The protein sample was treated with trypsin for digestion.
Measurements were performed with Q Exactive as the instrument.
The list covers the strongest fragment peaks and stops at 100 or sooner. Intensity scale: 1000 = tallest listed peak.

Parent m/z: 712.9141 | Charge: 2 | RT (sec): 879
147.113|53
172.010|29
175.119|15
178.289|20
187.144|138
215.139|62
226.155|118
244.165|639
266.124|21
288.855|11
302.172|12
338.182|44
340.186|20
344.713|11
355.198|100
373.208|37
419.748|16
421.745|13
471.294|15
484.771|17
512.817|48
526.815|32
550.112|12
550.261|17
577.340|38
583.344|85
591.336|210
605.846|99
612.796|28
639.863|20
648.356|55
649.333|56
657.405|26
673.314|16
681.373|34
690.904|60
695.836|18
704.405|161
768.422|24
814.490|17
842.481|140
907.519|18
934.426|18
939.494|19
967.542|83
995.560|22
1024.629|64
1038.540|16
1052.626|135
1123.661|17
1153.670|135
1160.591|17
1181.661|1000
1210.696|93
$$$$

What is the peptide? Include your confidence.
TISKARGQPLEPK (very high)

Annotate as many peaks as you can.
y1: 147.113
a2: 187.144
b2: 215.139
y2-18: 226.155
y2: 244.165
b3: 302.172
internal PLE: 340.186
y3-18: 355.198
y3: 373.208
b8^2+: 421.745
b10^2+: 526.815
y5: 583.344
b11^2+: 591.336
y11^2+: 605.846
b12^2+: 639.863
b6: 657.405
prec-17^2+: 704.405
y7: 768.422
a8: 814.490
b8: 842.481
y9: 995.560
a10: 1024.629
b10: 1052.626
y10: 1123.661
a11: 1153.670
b11: 1181.661
y11: 1210.696

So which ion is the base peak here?
Ion b11 is the peak at m/z 1181.661: the first 11 residues (TISKARGQPLE), charge 1+.

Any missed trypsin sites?
Yes; the enzyme missed 2, after K4 and R6.

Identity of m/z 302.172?
m/z 302.172 corresponds to b3, i.e. the first 3 residues (TIS), charge 1+.